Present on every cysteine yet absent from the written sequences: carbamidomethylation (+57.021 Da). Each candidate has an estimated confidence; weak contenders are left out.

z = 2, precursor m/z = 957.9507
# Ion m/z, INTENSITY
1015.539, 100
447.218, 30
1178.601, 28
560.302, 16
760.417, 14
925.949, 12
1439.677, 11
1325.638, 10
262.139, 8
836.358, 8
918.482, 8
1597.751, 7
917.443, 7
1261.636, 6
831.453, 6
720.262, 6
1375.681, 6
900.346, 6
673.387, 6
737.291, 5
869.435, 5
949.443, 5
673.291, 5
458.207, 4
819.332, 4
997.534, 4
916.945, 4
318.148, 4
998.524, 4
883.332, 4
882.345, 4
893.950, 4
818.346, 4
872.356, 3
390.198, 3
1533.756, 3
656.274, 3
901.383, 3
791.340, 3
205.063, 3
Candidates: {"LGM[+15.9949]GTNM[+15.9949]YPSASLLGQDK": "99%"}
Mods: oxidation on M3 and oxidation on M7; Molecular formula: C80H131N21O29S2; Calculated monoisotopic mass: 1913.8863 Da; Explained intensity: 87%; Bond coverage: 13 of 17; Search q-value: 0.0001; Precursor neutral mass: 1913.887 Da; Residues the ladder does not order: L1-M3, G4-T5, D17-K18
Marked peaks: 205.06 is int. GM[+15.9949], 262.14 is y2+, 318.15 is b3+, 390.20 is y3+, 447.22 is y4+, 458.21 is b5-H2O+, 560.30 is y5+, 673.29 is b7-CH4SO+, 673.39 is y6+, 720.26 is b7-NH3+, 737.29 is b7+, 760.42 is y7+, 831.45 is y8+, 836.36 is b8-CH4SO+, 882.35 is b8-H2O+, 883.33 is b8-NH3+, 918.48 is y9+, 925.95 is precursor-CH4SO++, 949.44 is precursor-NH3++, 997.53 is y10-H2O+, 1015.54 is y10+, 1178.60 is y11+, 1261.64 is y12-CH4SO+, 1325.64 is y12+, 1375.68 is y13-CH4SO+, 1439.68 is y13+, 1533.76 is y15-CH4SO+, 1597.75 is y15+

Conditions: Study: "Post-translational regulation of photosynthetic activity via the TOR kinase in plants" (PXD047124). This one is from Nicotiana benthamiana. Sample conditions: material: leaf; treatment: biotin labelling; extract: streptavidin enrichment of biotinylated proteins. Digestion protease: trypsin. These are HCD spectra acquired on Q Exactive.